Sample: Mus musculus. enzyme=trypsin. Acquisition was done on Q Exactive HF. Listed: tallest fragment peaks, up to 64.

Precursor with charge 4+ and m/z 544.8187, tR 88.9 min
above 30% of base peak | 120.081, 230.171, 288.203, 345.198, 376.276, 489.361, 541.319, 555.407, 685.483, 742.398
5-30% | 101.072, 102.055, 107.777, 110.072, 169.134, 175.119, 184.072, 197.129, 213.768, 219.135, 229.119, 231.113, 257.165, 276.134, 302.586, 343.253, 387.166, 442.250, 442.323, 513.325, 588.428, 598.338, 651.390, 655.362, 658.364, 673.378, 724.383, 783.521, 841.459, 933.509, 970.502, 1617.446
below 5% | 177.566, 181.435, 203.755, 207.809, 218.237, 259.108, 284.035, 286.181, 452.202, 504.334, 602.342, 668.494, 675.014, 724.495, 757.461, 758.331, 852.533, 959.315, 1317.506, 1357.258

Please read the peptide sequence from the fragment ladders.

At charge 4+, a precursor m/z of 544.8187 gives a neutral mass of 2175.246 Da.

y series (read from the C-terminus; start 19.018, water plus a proton):
y1 376.276: +357.258 = K(+229.16)
y2 489.361: +113.085 = L/I
y3 588.428: +99.067 = V
y4 685.483: +97.055 = P
MH+ - last y ion: 1490.77 = a gap of unknown composition

b ladder from the N-terminus, baseline proton = 1.007:
b1 345.198: +344.191 = D with the terminal +229.16
b2 442.250: +97.052 = P
b3 541.319: +99.069 = V
b4 598.338: +57.019 = G
b5 655.362: +57.024 = G
b6 742.398: +87.036 = S
b7 841.459: +99.061 = V
b8 970.502: +129.043 = E

Across the two ladders, b 970.502 to the complement of y 685.483: 521.28 = a gap of unknown composition

Combined: [TMT6plex]-DPVGGSVE(521.28 Da)PVLK[TMT6plex]. These steps give only the mass of each gap. I and L are not distinguished.

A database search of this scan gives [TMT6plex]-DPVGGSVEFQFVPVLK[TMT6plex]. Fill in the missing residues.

Gap 521.28 -> FQFV (521.264)
The peptide's calculated mass is 2175.235 Da.

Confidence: 0.99
Peak labels:
immonium F 120.081
y(4) 685.483
y(2) 489.361
y(1) 376.276
intact tag 230.171
b(1) 345.198
b(6) 742.398
b(3) 541.319
int. PV-CO 169.134
b(2) 442.250
int. FQ 276.134
b(8) 970.502
b(6)-H2O 724.383
int. PV 197.129
b(5) 655.362
y(3) 588.428
b(7) 841.459
b(4) 598.338
immonium Q 101.072
immonium E 102.055
a(3) 513.325
int. VE 229.119